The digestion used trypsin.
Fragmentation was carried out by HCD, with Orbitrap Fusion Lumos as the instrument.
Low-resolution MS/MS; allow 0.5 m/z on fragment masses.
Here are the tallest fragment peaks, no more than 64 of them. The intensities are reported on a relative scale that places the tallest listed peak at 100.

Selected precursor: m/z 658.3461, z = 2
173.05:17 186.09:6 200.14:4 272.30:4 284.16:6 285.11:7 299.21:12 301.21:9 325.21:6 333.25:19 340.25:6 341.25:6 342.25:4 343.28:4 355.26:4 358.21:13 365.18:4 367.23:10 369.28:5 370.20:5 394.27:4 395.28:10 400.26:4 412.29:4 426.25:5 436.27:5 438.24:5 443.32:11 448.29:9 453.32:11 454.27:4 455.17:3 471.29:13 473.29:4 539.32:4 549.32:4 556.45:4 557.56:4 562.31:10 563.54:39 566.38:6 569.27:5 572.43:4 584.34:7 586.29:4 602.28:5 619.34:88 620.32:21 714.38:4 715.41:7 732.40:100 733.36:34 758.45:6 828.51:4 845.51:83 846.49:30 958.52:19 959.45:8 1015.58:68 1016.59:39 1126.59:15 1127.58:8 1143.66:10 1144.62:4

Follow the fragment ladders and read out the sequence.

From precursor m/z 658.3461 and charge 2+, the neutral mass comes to 1314.678 Da.

With water plus a proton (19.018) as the starting point, the y ladder from the C-terminus reads:
y 333.25: +314.23 = a gap that fits K/Q + W (order open)
y 448.29: +115.04 = D
y 562.31: +114.02 = N
y 619.34: +57.03 = G
y 732.40: +113.06 = L/I
y 845.51: +113.11 = L/I
y 958.52: +113.01 = L/I
y 1015.58: +57.06 = G
y 1143.66: +128.08 = K/Q
Going from the last y ion to the whole peptide (MH+): 172.02 = a gap that fits A + T, or D + G (order open)

For the b series, read from the N-terminus and start from a proton (1.007):
b2 173.05: +172.04 = a gap that fits A + T, or D + G (order open)
b3 301.21: +128.16 = K/Q
b4 358.21: +57.00 = G
b5 471.29: +113.08 = L/I
b6 584.34: +113.05 = L/I

Reading, N- to C-terminus: [gap 172.04](K/Q)GLLLGND[gap 314.23] (unresolved stretches are given as masses). Read L as L or I.

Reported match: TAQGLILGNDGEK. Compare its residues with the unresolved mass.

Gap 172.04 -> TA (172.085)
Gap 314.23 -> GEK (314.159)
Total: 1314.678 Da calculated, 1314.678 Da from the precursor.

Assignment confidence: very strong
Marked peaks:
333.25: y(3)
448.29: y(4)
562.31: y(5)
619.34: y(6)
732.40: y(7)
845.51: y(8)
958.52: y(9)
1015.58: y(10)
1143.66: y(11)
572.43: y(11)++
173.05: b(2)
301.21: b(3)
358.21: b(4)
471.29: b(5)
584.34: b(6)
602.28: y(6)-NH3
714.38: y(7)-H2O
715.41: y(7)-NH3
828.51: y(8)-NH3
1126.59: y(11)-NH3
563.54: y(11)-H2O++
284.16: b(3)-NH3
340.25: b(4)-H2O
453.32: b(5)-H2O
566.38: b(6)-H2O
443.32: a(5)
556.45: a(6)
620.32: y(6) M+1
733.36: y(7) M+1
846.49: y(8) M+1
959.45: y(9) M+1
1016.59: y(10) M+1
1127.58: y(11)-NH3 M+1
1144.62: y(11) M+1